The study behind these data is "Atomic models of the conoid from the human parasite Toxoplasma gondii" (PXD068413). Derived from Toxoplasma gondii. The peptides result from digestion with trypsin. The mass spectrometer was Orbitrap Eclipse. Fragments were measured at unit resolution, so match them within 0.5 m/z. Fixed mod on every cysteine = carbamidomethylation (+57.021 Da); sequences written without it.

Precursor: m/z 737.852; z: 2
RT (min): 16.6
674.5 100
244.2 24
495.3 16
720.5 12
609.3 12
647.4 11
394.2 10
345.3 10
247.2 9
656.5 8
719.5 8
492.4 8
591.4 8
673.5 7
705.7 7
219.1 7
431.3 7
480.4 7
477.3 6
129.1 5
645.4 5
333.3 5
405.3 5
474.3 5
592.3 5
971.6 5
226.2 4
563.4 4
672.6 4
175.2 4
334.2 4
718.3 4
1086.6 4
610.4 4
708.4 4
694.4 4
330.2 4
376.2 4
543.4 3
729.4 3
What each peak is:
y(1)+	175.2
y(5)+	647.4
y(9)+	971.6
y(10)+	1086.6
b(5)-H2O+	543.4
Top candidate: IQM[Oxidation]DGPLGDDNKR
Confidence in the match: 90%
Molecular formula: C59H99N19O23S; Bond coverage: 4 of 12; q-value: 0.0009; From protein: H(+)-exporting diphosphatase (TGME49_248670, A0A125YR49); Protein's organism: Toxoplasma gondii; Observed mass: 1473.689 Da